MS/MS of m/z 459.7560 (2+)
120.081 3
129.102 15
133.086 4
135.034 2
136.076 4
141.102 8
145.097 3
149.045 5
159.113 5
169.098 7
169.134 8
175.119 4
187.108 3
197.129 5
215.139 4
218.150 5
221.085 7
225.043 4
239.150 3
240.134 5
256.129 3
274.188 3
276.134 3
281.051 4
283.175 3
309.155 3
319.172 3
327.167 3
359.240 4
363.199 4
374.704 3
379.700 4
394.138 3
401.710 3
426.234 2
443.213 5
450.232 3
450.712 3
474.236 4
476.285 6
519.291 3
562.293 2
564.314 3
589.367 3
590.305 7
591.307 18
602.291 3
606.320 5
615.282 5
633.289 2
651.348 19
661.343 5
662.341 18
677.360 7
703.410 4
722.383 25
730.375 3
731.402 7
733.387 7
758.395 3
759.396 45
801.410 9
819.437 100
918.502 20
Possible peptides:
1. VPASAFQKA: 99%
Calculated mass: 917.4971 Da; Precursor mass error: +0.4 ppm; Intensity explained: 40%; Backbone bonds with an ion: 6 of 8; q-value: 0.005; Protein: Caveolae-associated protein 3 (CAVIN3, Q969G5); Protein positions: 133-141; Neutral mass: 917.497 Da; Order not shown by the fragments: F6-Q7, K8-A9
Peak assignments: 218.150 [y2], 564.314 [y5], 651.348 [y6], 722.383 [y7], 819.437 [y8], 197.129 [b2], 426.234 [b5], 401.710 [y8-NH3²⁺], 169.134 [a2], 918.502 [prec], 474.236 [internal PASAF], 602.291 [internal PASAFQ], 120.081 [Imm-F]
Another precursor seems to contribute: GTPAGGGFPR, charge 2, m/z 458.74; its peaks: 175.119 [y1], 256.129 [b3], 327.167 [b4], 590.305 [y6], 661.343 [y7], 758.395 [y8]

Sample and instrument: Origin (species): Homo sapiens. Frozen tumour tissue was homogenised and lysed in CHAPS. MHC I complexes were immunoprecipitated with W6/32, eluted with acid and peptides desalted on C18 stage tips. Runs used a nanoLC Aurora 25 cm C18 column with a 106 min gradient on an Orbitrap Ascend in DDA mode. The peptides were measured without protease digestion. Data were collected on Orbitrap Ascend.